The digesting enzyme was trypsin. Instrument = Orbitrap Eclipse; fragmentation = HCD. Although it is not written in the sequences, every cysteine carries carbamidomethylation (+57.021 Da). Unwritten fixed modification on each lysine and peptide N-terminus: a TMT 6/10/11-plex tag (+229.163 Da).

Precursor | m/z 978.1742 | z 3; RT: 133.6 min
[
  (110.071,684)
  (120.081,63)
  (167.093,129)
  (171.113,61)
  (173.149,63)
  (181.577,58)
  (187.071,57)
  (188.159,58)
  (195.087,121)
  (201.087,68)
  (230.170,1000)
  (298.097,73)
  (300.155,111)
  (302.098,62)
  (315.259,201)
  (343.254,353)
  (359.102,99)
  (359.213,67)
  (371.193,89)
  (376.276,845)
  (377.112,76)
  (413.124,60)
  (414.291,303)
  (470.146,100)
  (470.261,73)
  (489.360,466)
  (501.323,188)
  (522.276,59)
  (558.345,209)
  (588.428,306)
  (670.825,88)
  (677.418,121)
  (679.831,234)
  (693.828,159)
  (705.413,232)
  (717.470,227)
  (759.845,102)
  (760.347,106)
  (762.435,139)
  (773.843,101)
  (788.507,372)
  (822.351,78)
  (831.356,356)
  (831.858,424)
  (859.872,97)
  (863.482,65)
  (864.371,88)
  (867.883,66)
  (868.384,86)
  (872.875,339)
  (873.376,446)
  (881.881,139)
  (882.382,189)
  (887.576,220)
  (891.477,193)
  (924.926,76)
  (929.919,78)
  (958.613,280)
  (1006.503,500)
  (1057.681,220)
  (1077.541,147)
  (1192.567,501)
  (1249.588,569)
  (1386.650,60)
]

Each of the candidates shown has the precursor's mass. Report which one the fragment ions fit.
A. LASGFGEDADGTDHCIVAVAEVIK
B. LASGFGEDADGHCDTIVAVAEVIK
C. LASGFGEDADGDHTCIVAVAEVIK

The peptide is LASGFGEDADGHCDTIVAVAEVIK (B).

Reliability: 99%
Annotated peaks: [(376.276, "y1"), (489.360, "y2"), (588.428, "y3"), (717.470, "y4"), (788.507, "y5"), (887.576, "y6"), (958.613, "y7"), (1057.681, "y8"), (343.254, "b1"), (414.291, "b2"), (501.323, "b3"), (558.345, "b4"), (705.413, "b5"), (762.435, "b6"), (891.477, "b7"), (1006.503, "b8"), (1077.541, "b9"), (1192.567, "b10"), (1249.588, "b11"), (1386.650, "b12"), (693.828, "b12 2+"), (773.843, "b13 2+"), (831.356, "b14 2+"), (881.881, "b15 2+"), (822.351, "b14-H2O 2+"), (872.875, "b15-H2O 2+"), (315.259, "a1"), (677.418, "a5"), (863.482, "a7"), (167.093, "int. GH-CO"), (171.113, "int. VA"), (187.071, "int. GE"), (195.087, "int. GH"), (201.087, "int. AE"), (298.097, "int. HC"), (300.155, "int. VAE"), (302.098, "int. GED"), (359.102, "int. CDT-H2O"), (371.193, "int. AVAE"), (377.112, "int. CDT"), (413.124, "int. HCD"), (470.146, "int. DGHC"), (110.071, "H immonium"), (120.081, "F immonium"), (230.170, "tag ion"), (831.858, "b14 2+ iso1"), (873.376, "b15-H2O 2+ iso1"), (882.382, "b15 2+ iso1")]